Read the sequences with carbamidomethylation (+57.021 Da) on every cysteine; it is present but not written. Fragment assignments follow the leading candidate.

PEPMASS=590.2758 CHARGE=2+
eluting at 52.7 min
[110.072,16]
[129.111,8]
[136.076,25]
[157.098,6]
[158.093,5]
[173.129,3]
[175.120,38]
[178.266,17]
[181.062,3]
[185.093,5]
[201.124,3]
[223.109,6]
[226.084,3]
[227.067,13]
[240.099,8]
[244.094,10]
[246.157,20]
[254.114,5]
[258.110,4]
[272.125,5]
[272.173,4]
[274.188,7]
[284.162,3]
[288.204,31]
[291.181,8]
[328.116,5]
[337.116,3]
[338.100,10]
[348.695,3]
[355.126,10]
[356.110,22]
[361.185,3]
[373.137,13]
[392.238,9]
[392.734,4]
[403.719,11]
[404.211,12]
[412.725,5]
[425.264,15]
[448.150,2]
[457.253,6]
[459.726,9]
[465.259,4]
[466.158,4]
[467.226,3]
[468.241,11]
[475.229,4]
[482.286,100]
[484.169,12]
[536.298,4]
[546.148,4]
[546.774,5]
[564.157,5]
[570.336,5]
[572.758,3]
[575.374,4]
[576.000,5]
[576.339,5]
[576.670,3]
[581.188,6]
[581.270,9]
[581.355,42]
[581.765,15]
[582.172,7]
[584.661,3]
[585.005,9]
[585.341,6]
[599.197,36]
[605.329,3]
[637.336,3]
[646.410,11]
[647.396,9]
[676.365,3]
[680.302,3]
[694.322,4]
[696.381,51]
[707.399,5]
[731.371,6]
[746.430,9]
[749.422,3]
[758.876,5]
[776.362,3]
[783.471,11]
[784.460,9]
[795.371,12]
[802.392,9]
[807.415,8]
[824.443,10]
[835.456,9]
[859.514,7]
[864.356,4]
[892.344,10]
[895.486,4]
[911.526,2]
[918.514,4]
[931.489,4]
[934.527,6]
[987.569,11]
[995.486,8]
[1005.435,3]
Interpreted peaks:
mz,ion
482.286,y(4)
696.381,y(6)
581.355,y(5)
175.120,y(1)
599.197,b(5)
288.204,y(2)
356.110,b(3)
110.072,H immonium
425.264,y(3)
581.765,prec-NH3 2+
373.137,int. DEQ
227.067,b(2)
404.211,y(7)-NH3 2+
484.169,b(4)
468.241,y(8)-H2O 2+
403.719,y(7)-H2O 2+
824.443,y(7)
892.344,b(8)
338.100,b(3)-H2O
244.094,int. QD
355.126,int. DEQ-H2O
581.270,prec-H2O 2+
807.415,y(7)-NH3
240.099,int. EQ-H2O
291.181,y(5) 2+
582.172,b(5)-NH3
581.188,b(5)-H2O
157.098,int. VG
328.116,a(3)
272.125,int. DVG
412.725,y(7) 2+
158.093,y(1)-NH3
466.158,b(4)-H2O
864.356,a(8)
258.110,int. EQ
465.259,y(4)-NH3
348.695,y(6) 2+
1005.435,b(9)
ID: [Gln->pyro-Glu]-QDEQDVGHIR [0.99]
Formula: C48H74N16O19
Theoretical neutral mass: 1178.5316 Da
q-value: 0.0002
Order not fixed by the main ion series: Q1-D2

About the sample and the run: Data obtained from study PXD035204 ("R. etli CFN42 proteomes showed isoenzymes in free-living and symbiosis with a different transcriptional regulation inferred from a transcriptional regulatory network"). The biological material was derived from Rhizobium etli CFN 42. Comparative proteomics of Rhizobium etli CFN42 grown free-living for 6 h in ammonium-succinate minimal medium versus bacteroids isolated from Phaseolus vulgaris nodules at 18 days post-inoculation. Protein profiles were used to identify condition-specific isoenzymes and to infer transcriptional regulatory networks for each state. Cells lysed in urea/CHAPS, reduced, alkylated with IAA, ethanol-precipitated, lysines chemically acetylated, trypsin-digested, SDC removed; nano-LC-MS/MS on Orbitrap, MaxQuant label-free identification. Peptides were produced with trypsin as the protease. These are HCD spectra acquired on LTQ.